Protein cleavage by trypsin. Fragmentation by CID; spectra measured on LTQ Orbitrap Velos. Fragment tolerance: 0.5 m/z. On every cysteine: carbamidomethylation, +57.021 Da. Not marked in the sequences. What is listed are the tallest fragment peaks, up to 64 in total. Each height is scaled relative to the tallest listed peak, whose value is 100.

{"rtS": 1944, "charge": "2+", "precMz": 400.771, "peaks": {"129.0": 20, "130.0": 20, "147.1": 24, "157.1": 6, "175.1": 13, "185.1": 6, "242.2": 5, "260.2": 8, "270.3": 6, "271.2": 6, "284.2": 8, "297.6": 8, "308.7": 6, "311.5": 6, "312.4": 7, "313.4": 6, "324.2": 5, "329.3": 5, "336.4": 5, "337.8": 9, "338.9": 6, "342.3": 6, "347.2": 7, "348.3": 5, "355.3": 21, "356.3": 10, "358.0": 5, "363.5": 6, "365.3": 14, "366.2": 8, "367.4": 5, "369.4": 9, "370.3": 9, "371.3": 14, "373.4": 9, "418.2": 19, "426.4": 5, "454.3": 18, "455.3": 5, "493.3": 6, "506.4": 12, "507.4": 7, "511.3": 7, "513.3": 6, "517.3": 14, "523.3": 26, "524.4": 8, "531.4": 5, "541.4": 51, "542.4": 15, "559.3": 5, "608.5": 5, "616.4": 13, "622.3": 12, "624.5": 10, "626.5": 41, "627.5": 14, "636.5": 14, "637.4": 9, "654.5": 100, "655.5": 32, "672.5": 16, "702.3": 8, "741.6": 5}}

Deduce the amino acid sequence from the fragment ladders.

The precursor ion (m/z 400.771, charge 2+) has a neutral mass of 799.527 Da.

y ladder, starting at 19.018 for water plus a proton, read from the C-terminus:
y1 147.1: +128.1 = K/Q
y2 260.2: +113.1 = L/I
y3 347.2: +87.0 = S
y4 418.2: +71.0 = A
y5 531.4: +113.2 = L/I
Mass difference, last y ion to MH+: 269.1 = a mass that would fit L/I + R

In the b series, reading runs from the N-terminus and begins at a proton (1.007):
b2 270.3: +269.3 = a mass that would fit L/I + R
b4 454.3: +184.0 = a mass that would fit A + L/I, or P + S
b5 541.4: +87.1 = S
b6 654.5: +113.1 = L/I
Spacing between the final b ion and MH+ minus water: 128.0 = K/Q

That gives [269.3 Da]LASL(K/Q); these steps do not settle the rest. Each L may be isoleucine.

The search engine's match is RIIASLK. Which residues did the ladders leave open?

269.3 = RI (calculated 269.185)
Total: 799.528 Da calculated, 799.527 Da from the precursor.

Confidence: 98%
Peak assignments: 129.0 -> a1 or y1-H2O; 147.1 -> y1; 260.2 -> y2; 270.3 -> b2; 329.3 -> y3-H2O; 347.2 -> y3; 355.3 -> a3; 365.3 -> b3-H2O; 418.2 -> y4; 426.4 -> a4; 454.3 -> b4; 455.3 -> b4 isotope; 523.3 -> b5-H2O; 524.4 -> b5-H2O isotope; 531.4 -> y5; 541.4 -> b5; 542.4 -> b5 isotope; 626.5 -> a6 or y6-H2O; 636.5 -> b6-H2O; 654.5 -> b6; 655.5 -> b6 isotope